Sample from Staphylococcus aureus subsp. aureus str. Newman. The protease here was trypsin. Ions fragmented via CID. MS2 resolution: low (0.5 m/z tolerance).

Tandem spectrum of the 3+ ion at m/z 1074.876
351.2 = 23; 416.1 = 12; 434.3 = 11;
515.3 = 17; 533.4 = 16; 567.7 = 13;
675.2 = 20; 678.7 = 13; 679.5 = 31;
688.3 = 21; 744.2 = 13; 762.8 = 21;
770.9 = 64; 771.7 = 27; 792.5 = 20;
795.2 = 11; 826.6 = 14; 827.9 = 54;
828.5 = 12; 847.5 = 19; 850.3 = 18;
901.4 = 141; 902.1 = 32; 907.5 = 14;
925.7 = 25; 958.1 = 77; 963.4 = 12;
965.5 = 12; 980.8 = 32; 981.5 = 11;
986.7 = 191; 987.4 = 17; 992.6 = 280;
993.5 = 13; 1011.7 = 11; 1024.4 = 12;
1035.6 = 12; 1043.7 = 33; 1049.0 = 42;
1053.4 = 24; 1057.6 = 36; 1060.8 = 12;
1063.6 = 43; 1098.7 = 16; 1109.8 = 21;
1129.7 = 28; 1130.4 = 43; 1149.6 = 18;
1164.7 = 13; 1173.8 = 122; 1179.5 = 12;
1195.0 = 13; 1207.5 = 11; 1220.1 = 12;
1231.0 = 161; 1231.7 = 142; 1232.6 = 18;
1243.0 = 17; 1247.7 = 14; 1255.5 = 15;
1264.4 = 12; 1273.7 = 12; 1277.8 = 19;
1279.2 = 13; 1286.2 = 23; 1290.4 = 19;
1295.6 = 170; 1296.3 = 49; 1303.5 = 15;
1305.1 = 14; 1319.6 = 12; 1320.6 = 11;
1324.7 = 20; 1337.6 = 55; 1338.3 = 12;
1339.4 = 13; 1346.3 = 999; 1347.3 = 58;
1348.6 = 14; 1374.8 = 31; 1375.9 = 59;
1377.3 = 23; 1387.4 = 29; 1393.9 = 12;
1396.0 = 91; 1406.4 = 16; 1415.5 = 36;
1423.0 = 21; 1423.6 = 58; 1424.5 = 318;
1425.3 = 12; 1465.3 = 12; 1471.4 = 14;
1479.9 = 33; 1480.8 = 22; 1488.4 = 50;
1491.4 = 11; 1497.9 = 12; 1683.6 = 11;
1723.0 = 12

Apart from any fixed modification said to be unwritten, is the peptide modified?
Yes (a heavy SILAC label on R16 and a heavy SILAC label on K28).

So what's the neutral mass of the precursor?
Result 3221.606 Da; calc: (m/z − 1.00728) × 3.

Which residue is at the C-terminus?
It is lysine (K).

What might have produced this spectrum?
TFQGVTEDSTNEIFLR(+10.01)PETAQGIFVNYK(+8.01)
Certainty: firm, 99%

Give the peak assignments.
y12 1374.8
y13++ +R(+10.01) 770.9
y15++ +FL 901.4
y19++ 1129.7
y21++ +DS 1231.0
y22++ +E 1295.6
y25++ +GVT 1423.6
y26+++ +Q 992.6
y22-H2O++ 1286.2

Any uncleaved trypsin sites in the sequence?
No missed cleavages.

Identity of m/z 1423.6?
The peak at m/z 1423.6 belongs to y25++, i.e. the last 25 residues (GVTEDSTNEIFLRPETAQGIFVNYK), charge 2+.

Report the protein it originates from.
Glycine--tRNA ligase (glyQS, A6QHA8), residues 157 to 184.

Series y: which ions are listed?
y12, y13, y15, y19, y21, y22, y25 and y26.